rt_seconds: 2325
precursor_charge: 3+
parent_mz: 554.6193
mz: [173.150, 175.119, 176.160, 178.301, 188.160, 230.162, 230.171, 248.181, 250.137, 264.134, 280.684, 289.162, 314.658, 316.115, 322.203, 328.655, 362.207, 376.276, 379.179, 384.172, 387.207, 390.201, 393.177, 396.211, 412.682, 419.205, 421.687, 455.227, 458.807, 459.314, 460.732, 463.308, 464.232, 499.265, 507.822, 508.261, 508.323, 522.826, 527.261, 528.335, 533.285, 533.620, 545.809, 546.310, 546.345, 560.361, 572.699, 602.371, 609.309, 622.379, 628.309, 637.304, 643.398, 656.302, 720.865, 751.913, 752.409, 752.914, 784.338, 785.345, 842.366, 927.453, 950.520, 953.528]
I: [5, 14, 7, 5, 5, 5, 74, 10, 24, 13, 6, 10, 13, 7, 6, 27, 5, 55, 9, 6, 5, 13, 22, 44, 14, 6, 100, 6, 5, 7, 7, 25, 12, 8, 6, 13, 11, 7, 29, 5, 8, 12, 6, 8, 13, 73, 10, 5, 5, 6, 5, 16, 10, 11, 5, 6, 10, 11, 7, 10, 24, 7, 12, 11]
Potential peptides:
* [TMT6plex]-C[Carbamidomethyl]HEEGLM[Oxidation]PSK[TMT6plex], probability 99%
Mass error: +2.5 ppm
Explained intensity: 59%
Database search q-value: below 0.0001
From protein: Laminin subunit beta-2 (Lamb2, Q61292)
Location: 750-759
Organism: Mus musculus
Neutral mass: 1660.836 Da
Marked peaks: {"376.276": "y1", "463.308": "y2", "560.361": "y3", "280.684": "y3++", "390.201": "b1", "527.261": "b2", "264.134": "b2++", "656.302": "b3", "328.655": "b3++", "785.345": "b4", "393.177": "b4++", "842.366": "b5", "421.687": "b5++", "643.398": "y4-CH4SO", "384.172": "b4-H2O++", "412.682": "b5-H2O++", "362.207": "a1", "499.265": "a2", "628.309": "a3", "533.285": "p-CH4SO+++", "316.115": "int EEG", "230.171": "tag ion", "533.620": "p-CH4SO+++ isotope"}

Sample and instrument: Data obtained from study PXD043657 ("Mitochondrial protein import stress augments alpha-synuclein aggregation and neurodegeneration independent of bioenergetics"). The sample material stems from Mus musculus. Sample conditions: material: spinal cord, Triton X-100 insoluble fraction; extract: 0.5% Triton X-100 insoluble fraction. Digested with trypsin. The data come from Orbitrap Fusion Lumos.